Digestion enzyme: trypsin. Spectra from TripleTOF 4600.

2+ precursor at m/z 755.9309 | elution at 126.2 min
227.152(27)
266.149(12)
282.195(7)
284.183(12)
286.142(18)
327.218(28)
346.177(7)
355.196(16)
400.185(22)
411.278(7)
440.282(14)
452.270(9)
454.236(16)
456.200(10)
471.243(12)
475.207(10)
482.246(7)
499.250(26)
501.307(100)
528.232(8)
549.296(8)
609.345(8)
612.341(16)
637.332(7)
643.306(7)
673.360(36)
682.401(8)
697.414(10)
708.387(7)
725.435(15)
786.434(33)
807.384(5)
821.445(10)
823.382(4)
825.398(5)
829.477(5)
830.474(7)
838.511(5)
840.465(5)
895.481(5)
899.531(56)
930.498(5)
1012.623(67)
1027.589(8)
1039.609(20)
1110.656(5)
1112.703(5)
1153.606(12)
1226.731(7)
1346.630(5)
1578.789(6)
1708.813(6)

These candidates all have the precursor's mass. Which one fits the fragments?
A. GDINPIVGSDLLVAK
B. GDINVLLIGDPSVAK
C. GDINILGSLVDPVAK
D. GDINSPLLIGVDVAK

GDINVLLIGDPSVAK, labeled B.

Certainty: almost certain, 99%
Peak identities:
  501.307 y5
  1012.623 y10
  899.531 y9
  673.360 y7
  786.434 y8
  499.250 b5
  400.185 b4
  286.142 b3
  612.341 b6
  725.435 b7
  708.387 b7-NH3
  838.511 b8